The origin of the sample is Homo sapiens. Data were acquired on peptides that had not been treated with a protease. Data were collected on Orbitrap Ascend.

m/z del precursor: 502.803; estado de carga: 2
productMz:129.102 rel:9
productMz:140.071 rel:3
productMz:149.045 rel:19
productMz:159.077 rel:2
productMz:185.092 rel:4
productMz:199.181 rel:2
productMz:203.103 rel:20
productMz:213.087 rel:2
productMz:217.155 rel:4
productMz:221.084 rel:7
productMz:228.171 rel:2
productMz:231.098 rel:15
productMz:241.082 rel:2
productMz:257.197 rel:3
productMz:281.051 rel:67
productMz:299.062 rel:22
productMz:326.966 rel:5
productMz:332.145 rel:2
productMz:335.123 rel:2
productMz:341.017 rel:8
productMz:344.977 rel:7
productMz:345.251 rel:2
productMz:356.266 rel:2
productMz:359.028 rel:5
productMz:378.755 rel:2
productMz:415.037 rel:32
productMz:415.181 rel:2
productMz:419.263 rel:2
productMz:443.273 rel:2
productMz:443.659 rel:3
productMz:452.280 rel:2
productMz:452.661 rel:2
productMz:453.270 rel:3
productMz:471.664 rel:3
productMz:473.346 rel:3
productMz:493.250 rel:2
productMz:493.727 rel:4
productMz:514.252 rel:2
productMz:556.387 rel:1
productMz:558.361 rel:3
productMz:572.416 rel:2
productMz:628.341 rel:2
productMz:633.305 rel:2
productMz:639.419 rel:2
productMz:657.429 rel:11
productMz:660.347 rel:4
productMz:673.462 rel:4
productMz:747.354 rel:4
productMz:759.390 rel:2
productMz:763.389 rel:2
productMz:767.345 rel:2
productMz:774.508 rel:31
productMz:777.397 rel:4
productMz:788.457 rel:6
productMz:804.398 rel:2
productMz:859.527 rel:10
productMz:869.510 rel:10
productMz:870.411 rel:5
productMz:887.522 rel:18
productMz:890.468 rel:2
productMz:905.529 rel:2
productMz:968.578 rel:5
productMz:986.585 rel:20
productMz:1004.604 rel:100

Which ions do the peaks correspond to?
parent = 1004.604 | y7 = 774.508 | a2 = 203.103 | b8 = 887.522 | b2 = 231.098 | b8-H2O = 869.510 | a8 = 859.527 | b7 = 788.457 | y6 = 673.462 | y2 = 217.155 | y4 = 473.346 | y7-H2O++ = 378.755 | y8++ = 452.280 | y8-H2O++ = 443.273 | internal VKK = 356.266 | y3 = 345.251 | b4-H2O = 415.181 | y5 = 572.416 | b2-H2O = 213.087 | b5-H2O = 514.252 | b3 = 332.145

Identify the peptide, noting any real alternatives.
TETTVKKVV (prob. 99%)

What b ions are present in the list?
b2, b3, b7 and b8.

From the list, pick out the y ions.
y2, y3, y4, y5, y6, y7 and y8.

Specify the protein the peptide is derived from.
Catenin delta-1 (CTNND1, O60716), residues 137 to 145.

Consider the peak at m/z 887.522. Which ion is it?
Peak at m/z 887.522, assigned b8: the first 8 residues (TETTVKKV), charge 1+.